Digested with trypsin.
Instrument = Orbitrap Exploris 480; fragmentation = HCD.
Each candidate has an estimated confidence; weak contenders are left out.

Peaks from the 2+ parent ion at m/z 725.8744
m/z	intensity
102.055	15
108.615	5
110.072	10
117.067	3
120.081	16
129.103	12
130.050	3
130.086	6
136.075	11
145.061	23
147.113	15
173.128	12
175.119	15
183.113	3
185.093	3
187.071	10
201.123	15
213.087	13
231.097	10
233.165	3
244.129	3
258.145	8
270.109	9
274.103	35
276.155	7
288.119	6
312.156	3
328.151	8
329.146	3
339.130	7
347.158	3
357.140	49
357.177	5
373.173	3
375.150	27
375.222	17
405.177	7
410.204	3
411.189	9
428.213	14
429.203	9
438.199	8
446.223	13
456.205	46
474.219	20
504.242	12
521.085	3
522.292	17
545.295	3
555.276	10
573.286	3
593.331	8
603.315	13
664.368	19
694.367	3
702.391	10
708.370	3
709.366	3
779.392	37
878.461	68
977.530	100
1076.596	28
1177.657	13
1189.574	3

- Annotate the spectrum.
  {"y1+ +K": 147.113, "y2+ +E": 276.155, "y3+ +V": 375.222, "y4+ +F": 522.292, "y5+ +A": 593.331, "y6+ +A": 664.368, "y7+ +D": 779.392, "y8+ +V": 878.461, "y9+ +V": 977.530, "y10+ +V": 1076.596, "b2+ +SG": 145.061, "b3+ +E": 274.103, "b4+ +T": 375.150, "b5+ +V": 474.219, "b6+ +V": 573.286, "y1-H2O+": 129.103, "y1-NH3+": 130.086, "y2-H2O+": 258.145, "b4-H2O+": 357.140, "b5-H2O+": 456.205, "b6-H2O+": 555.276, "a2+": 117.067, "a4+": 347.158, "a5+": 446.223, "a6+": 545.295, "TV-CO internal": 173.128, "TV-H2O internal": 183.113, "GE internal": 187.071, "TV internal": 201.123, "ET-H2O internal": 213.087, "ET internal": 231.097, "GET-H2O internal": 270.109, "GET internal": 288.119, "VDAA internal": 357.177, "DAAF internal": 405.177, "imm E": 102.055, "imm F": 120.081}

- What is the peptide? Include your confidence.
    SGETVVVDAAFVEK (0.99)

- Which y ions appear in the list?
  y1, y2, y3, y4, y5, y6, y7, y8, y9 and y10.

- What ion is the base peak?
  You are looking at y9+ at m/z 977.530, which corresponds to the last 9 residues (VVDAAFVEK), charge 1+.

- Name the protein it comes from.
  ATP-dependent protease ATPase subunit HslU (hslU, A1B5T0), residues 406 to 419.

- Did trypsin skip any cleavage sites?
  It has none.